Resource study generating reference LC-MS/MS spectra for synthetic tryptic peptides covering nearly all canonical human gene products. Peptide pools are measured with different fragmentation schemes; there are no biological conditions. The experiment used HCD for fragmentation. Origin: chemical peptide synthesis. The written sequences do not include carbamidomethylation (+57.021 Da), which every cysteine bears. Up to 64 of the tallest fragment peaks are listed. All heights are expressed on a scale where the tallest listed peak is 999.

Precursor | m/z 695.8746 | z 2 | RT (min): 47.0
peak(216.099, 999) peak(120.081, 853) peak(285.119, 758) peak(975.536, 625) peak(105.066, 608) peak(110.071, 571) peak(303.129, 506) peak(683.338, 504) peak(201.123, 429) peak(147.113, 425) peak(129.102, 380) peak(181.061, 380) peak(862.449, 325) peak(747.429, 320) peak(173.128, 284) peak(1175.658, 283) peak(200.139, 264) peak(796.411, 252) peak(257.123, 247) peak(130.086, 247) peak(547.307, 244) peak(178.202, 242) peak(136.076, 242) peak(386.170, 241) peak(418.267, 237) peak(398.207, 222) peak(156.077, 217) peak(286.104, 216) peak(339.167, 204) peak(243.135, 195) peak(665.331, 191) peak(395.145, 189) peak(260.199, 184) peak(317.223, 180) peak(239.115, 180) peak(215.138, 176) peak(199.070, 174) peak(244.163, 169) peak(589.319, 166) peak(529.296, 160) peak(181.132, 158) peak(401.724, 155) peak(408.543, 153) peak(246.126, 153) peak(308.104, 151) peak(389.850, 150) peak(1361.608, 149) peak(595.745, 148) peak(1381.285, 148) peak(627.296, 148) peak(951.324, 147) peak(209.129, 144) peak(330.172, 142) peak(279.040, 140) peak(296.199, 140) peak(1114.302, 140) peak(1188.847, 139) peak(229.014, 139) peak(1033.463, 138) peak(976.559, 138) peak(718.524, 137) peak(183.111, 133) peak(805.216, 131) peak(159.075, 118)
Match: SQSILDSLETVAK
P(correct): 0.99
Monoisotopic mass: 1389.7351 Da | Mass error: -0.3 ppm | Measured neutral mass: 1389.735 Da | Order taken from the database: S1-Q2, S7-L8, V11-A12
Assignments:
- 129.102: y1-H2O
- 130.086: y1-NH3
- 147.113: y1
- 199.070: b2-NH3
- 200.139: y2-H2O
- 201.123: y2-NH3
- 216.099: b2
- 285.119: b3-H2O
- 286.104: b3-NH3
- 303.129: b3
- 317.223: y3
- 398.207: b4-H2O
- 418.267: y4
- 529.296: b5
- 547.307: y5
- 627.296: b6-NH3
- 747.429: y7
- 862.449: y8
- 975.536: y9
- 1175.658: y11